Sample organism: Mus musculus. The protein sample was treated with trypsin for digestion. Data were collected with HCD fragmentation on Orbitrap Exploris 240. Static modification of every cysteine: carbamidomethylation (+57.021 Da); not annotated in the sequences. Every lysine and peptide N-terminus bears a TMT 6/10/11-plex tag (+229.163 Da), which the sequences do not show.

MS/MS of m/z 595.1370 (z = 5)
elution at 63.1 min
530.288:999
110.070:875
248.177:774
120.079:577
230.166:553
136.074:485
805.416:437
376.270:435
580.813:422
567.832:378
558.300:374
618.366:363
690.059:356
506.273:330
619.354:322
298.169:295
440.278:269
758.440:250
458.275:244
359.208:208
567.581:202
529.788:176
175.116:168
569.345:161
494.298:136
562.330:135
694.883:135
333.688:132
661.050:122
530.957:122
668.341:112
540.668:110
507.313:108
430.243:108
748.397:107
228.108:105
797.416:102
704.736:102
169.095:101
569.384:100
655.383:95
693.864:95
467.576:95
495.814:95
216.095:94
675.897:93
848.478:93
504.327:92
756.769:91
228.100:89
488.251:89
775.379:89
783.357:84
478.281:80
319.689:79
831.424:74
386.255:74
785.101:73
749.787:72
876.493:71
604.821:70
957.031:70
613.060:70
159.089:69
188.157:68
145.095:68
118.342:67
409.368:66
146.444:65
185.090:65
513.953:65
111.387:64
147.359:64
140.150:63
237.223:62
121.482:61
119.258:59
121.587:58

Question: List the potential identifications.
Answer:
1) EFIEGVSQFSVKGDKEQK, 99%

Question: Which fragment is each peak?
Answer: 376.270: y1 | 504.327: y2 | 495.814: y4 2+ | 507.313: y7 3+ | 569.345: y9 3+ | 618.366: y10 3+ | 661.050: y11 3+ | 690.059: y12 3+ | 785.101: y15 3+ | 359.208: b1 | 506.273: b2 | 619.354: b3 | 748.397: b4 | 805.416: b5 | 478.281: a2 | 120.079: Imm-F | 230.166: cleaved tag

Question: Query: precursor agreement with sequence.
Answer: theoretical_mz=595.1440; error=-11.8 ppm.

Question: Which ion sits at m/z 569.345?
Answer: It is y9 3+ at m/z 569.345: the last 9 residues (SVKGDKEQK), charge 3+.